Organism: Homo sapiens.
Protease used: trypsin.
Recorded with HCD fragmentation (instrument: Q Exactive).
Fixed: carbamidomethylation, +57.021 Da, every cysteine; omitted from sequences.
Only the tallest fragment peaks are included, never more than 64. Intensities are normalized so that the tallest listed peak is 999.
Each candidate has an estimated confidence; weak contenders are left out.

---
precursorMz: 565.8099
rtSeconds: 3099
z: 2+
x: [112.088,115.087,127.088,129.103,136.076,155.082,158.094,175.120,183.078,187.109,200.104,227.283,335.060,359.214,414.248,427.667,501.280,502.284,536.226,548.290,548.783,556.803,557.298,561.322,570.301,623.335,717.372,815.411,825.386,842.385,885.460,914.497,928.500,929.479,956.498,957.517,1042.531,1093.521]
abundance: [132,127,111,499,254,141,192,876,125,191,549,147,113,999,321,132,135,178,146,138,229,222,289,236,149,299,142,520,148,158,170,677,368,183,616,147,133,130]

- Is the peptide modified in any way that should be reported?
  No, none.

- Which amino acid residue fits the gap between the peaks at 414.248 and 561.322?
  The spacing of 147.074 matches phenylalanine (F), whose residue mass is 147.068.

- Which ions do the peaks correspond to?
  112.088 is imm R-NH3 | 158.094 is y1-NH3+ | 175.120 is y1+ | 183.078 is b2-NH3+ | 200.104 is b2+ | 359.214 is y6++ | 414.248 is y4+ | 556.803 is precursor-H2O++ | 557.298 is precursor-NH3++ | 561.322 is y5+ | 570.301 is b5+ | 717.372 is b6+ | 815.411 is y7-NH3+ | 885.460 is b8+ | 914.497 is y8-NH3+ | 928.500 is a9+ | 956.498 is b9+

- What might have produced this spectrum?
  {"AQVDRFPAAR": 0.99}

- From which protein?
  Ribonuclease H1 (RNASEH1, O60930), residues 48 to 57.

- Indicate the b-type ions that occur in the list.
  b2, b5, b6, b8 and b9.